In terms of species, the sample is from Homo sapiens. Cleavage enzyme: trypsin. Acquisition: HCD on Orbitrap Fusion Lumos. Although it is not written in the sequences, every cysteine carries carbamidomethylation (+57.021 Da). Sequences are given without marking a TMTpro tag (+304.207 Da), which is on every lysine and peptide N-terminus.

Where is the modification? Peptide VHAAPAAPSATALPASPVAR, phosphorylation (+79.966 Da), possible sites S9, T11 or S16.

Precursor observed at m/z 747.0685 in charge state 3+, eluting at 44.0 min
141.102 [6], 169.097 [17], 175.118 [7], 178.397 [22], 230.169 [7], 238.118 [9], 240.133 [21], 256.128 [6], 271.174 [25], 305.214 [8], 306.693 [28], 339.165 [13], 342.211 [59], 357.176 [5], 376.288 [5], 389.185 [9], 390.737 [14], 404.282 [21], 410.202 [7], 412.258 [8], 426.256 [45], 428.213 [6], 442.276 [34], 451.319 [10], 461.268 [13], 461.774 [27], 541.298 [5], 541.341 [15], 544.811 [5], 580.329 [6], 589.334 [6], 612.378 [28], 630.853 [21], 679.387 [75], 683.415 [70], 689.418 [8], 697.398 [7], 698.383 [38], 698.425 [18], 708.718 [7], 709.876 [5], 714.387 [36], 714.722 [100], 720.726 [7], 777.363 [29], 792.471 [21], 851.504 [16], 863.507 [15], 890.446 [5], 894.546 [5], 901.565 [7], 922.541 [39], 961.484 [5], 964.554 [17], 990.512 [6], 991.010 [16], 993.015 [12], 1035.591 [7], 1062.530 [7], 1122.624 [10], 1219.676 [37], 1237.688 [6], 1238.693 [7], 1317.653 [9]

S16 fits y7²⁺ at 389.185, y7 at 777.363 and y9 at 961.484; the alternative, T11, fails to. Take y7²⁺ at 389.185, y7 at 777.363 and y10 at 1062.530: this evidence fits S16 and not S9. Assigned site S16: VHAAPAAPSATALPAS[Phospho]PVAR.

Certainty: 99%
Ions assigned:
y7-H3PO4: 679.387
b4: 683.415
b4²⁺: 342.211
b6²⁺: 426.256
b7: 922.541
y13-H3PO4: 1219.676
y4: 442.276
y7: 777.363
b3²⁺: 306.693
b3: 612.378
b7²⁺: 461.774
b2²⁺: 271.174
y8-H3PO4: 792.471
b11-H2O²⁺: 630.853
b1: 404.282
int. AAP: 240.133
int. AP: 169.097
y10-H3PO4: 964.554
b6: 851.504
y9-H3PO4: 863.507
b2: 541.341
b5²⁺: 390.737
y12-H3PO4: 1122.624
y13: 1317.653
y7²⁺: 389.185
int. APS-H2O: 238.118
cleaved tag: 305.214
y10: 1062.530
y11-H3PO4: 1035.591
y1: 175.118
int. PSATA: 428.213
b10²⁺: 589.334
b10-H2O²⁺: 580.329
int. AP-CO: 141.102
int. APS: 256.128
a7: 894.546
int. PSAT: 357.176
b9-H2O²⁺: 544.811
y8: 890.446
a1: 376.288
y9: 961.484
int. PSATAL: 541.298